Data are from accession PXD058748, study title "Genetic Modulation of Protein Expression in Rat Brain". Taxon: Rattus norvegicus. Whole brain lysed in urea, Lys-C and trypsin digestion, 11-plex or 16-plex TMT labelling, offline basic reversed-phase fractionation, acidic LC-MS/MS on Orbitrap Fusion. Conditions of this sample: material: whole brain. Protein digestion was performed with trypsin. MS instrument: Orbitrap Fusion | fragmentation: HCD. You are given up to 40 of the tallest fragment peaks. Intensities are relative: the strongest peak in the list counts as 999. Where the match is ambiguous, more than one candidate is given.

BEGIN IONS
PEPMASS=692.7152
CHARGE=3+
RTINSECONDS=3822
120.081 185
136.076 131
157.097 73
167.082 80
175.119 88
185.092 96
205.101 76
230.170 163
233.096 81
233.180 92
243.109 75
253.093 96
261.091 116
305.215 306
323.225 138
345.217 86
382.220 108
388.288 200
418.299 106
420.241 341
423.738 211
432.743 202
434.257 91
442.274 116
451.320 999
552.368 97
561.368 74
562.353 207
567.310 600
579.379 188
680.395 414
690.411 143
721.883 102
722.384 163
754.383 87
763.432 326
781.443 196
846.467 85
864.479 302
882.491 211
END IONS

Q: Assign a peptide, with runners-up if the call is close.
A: (+304.21)-DFLTTMELNQQK(+304.21)
Estimated confidence: almost certain

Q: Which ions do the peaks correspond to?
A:
- imm(F), 120.08
- internal TM-CO, 205.10
- internal TM, 233.10
- internal NQ, 243.11
- internal ME, 261.09
- whole tag, 305.22
- b1, 420.24
- y1, 451.32
- y2-H2O, 561.37
- y2-NH3, 562.35
- b2, 567.31
- y2, 579.38
- b3, 680.40
- y3-NH3, 690.41
- b4-H2O, 763.43
- b4, 781.44
- b5-H2O, 864.48
- b5, 882.49

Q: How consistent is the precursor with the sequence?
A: Using the theoretical m/z of 692.7146, one obtains an error of +0.9 ppm.

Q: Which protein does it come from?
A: Spectrin, beta, non-erythrocytic 4 (Sptbn4, A0A0G2K677), residues 1287 to 1298 (other genes whose proteins hold it: 1).

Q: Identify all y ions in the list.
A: y1 and y2.